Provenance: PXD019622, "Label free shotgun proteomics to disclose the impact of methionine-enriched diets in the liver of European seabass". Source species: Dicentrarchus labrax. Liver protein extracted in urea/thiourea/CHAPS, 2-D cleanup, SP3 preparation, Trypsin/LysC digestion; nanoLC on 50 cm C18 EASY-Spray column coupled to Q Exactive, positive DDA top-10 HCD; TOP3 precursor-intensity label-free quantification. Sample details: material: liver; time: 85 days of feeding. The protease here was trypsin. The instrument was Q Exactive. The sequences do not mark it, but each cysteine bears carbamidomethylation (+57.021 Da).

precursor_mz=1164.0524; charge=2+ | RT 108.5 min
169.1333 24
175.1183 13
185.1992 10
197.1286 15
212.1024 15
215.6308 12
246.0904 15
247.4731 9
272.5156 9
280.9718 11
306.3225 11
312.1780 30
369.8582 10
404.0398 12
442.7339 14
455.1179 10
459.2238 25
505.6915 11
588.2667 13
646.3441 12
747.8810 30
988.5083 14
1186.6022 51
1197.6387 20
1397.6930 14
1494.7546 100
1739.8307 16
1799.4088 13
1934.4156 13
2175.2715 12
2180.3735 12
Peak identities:
- 169.1333: internal-PV-CO
- 175.1183: y1
- 197.1286: internal-PV
- 212.1024: internal-NP
- 246.0904: b2
- 459.2238: internal-PVFD
- 588.2667: internal-PVFDE
- 646.3441: y5
- 747.8810: y13²⁺
- 988.5083: y8
- 1186.6022: y10
- 1397.6930: y12
- 1494.7546: y13
Best hit: MNPVFDEPPNPTNVEETLQR, 90%
Modified residues: none
Monoisotopic mass: 2326.0900 Da
Precursor error: +0.1 ppm
Backbone bonds with an ion: 7 of 19
Source protein: Tropomodulin 2 (tmod2, A0A8C4IL84)